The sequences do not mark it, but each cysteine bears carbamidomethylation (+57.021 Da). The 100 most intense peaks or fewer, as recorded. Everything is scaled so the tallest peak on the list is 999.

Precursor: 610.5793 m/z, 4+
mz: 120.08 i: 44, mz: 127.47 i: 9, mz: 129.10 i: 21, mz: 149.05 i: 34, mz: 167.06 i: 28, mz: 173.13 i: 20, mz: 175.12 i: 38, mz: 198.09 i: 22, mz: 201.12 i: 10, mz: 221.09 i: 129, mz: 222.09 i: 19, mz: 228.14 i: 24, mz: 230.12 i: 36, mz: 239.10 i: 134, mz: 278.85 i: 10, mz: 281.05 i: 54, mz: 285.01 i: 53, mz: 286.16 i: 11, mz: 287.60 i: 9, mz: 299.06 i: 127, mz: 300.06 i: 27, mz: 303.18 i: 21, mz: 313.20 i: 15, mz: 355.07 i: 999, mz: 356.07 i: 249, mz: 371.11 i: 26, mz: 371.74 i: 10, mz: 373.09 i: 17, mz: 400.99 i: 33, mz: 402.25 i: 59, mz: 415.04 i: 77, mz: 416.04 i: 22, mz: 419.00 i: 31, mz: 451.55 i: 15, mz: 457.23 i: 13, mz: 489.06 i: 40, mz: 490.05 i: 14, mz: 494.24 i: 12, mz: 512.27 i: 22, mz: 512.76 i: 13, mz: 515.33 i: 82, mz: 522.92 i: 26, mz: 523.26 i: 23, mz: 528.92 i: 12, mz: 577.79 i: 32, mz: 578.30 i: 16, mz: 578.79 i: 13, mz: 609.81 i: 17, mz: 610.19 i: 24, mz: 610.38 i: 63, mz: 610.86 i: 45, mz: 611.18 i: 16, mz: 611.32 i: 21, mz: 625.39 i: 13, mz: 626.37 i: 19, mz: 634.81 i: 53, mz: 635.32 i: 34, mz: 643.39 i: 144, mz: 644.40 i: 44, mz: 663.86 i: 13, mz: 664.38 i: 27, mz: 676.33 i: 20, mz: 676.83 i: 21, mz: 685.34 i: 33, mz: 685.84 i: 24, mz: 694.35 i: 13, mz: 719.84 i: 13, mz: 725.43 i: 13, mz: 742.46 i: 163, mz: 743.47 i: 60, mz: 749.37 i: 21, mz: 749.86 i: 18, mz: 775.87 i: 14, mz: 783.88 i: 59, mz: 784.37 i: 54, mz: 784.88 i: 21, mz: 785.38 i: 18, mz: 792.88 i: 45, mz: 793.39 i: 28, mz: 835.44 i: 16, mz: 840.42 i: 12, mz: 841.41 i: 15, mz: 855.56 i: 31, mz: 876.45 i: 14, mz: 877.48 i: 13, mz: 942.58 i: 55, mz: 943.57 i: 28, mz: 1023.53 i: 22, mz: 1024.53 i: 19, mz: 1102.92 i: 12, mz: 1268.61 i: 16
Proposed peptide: KSEREVFFMNTQSIVQLVQR, secure, 99%
Modified residues: none; Chemical formula: C107H175N31O32S; Mass error: +5.8 ppm; Share of listed intensity explained: 34%; Backbone bonds with an ion: 13 of 19; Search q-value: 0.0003; Neutral mass: 2438.288 Da; Residues the ladder does not order: K1-F7
Fragment annotation: y_6 742.46, y_5 643.39, y_4 515.33, y_6+i 743.47, b_13-H2O²⁺ 783.88, y_3 402.25, y_8 942.58, b_13-NH3²⁺ 784.37, b_10²⁺ 634.81, b_13²⁺ 792.88, immonium F 120.08, y_5+i 644.40, y_1 175.12, b_10²⁺+i 635.32, b_11²⁺ 685.34, b_9²⁺ 577.79, y_7 855.56, b_13²⁺+i 793.39, b_11²⁺+i 685.84, EVFF internal 523.26, b_8 1023.53, b_8²⁺ 512.27, b_11-NH3²⁺ 676.83, y_2 303.18, b_13-NH3²⁺+i 784.88, b_12²⁺ 749.37, b_11-H2O²⁺ 676.33, b_8+i 1024.53, y_5-NH3 626.37, b_12²⁺+i 749.86, b_13-NH3²⁺+2i 785.38, b_10 1268.61, b_7 876.45, y_6-NH3 725.43, b_11³⁺ 457.23, b_14-H2O²⁺ 840.42, b_13³⁺ 528.92, y_2-NH3 286.16, y_6²⁺ 371.74

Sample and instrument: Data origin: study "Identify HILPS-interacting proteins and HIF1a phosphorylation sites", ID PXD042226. The biological material was derived from Homo sapiens. Experimental condition: material: RNA pull-down eluate; treatment: bait: biotinylated antisense HILPS RNA (control). Proteolysis: trypsin. The peptide ions were fragmented by HCD; the mass spectrometer was Q Exactive.